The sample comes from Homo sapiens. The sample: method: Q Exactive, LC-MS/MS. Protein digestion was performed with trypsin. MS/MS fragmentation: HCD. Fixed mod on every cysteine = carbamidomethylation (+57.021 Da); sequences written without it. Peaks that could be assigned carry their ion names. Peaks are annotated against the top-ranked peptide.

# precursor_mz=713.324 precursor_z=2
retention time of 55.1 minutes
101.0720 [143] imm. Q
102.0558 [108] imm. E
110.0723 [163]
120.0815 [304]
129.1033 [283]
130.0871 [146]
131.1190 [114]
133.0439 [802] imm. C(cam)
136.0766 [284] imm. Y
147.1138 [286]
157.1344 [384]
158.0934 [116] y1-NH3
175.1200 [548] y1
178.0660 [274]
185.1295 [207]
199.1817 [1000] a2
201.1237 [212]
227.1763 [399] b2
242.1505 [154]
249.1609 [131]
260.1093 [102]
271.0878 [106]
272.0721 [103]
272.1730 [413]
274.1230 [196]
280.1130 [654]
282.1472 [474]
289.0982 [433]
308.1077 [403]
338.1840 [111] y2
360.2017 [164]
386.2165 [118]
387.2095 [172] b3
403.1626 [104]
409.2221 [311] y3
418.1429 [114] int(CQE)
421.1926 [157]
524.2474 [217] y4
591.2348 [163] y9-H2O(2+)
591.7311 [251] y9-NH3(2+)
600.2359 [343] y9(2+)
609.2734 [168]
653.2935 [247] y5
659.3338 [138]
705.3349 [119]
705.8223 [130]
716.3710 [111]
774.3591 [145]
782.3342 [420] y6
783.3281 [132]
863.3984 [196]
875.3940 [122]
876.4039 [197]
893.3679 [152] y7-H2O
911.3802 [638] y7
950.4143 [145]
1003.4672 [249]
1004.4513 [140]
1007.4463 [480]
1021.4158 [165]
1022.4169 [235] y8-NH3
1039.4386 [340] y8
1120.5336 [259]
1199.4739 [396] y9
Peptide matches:
1) ILCQEEQ[Deamidated]DAYR (99%)
Elemental formula: C59H92N16O23S | Calculated monoisotopic mass: 1424.6242 Da | Explained intensity: 46% | Protein's organism: Homo sapiens